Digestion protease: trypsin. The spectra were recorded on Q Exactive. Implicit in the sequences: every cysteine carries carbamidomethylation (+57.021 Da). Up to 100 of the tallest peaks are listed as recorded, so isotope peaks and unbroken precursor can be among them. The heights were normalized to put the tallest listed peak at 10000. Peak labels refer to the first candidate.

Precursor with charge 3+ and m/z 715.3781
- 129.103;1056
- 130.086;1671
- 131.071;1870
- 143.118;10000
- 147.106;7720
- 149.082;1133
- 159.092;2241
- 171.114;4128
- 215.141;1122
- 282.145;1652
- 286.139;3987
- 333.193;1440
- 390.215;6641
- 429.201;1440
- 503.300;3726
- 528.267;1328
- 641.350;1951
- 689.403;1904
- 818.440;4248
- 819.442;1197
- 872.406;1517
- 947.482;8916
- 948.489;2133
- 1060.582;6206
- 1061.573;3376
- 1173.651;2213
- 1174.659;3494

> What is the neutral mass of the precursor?
That works out to 2143.112 Da: (m/z − 1.00728) × 3.

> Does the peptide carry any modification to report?
Negative.

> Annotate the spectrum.
y(2) +WK at 333.193; y(3) +G at 390.215; y(4) +L at 503.300; y(6) +SV at 689.403; y(7) +E at 818.440; y(8) +E at 947.482; y(9) +I at 1060.582; y(10) +L at 1173.651; b(2) +GL at 171.114; b(3) +D at 286.139; b(9) at 872.406; y(1)-H2O at 129.103; y(1)-NH3 at 130.086; a(2) at 143.118; int PTTE at 429.201; int PTTEV at 528.267; int PTTEVL at 641.350; imm W at 159.092; y(7) M+1 at 819.442; y(8) M+1 at 948.489

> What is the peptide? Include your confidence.
1) GLDASPTTEVLIEESVLGWK: 99%

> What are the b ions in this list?
b2, b3 and b9.

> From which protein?
Carbamoyl phosphate synthase large chain (carB, Q57C24), residues 248 to 267.

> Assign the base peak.
At m/z 143.118: a(2), corresponding to the first 2 residues (GL), charge 1+, minus CO.

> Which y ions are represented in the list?
y2, y3, y4, y6, y7, y8, y9 and y10.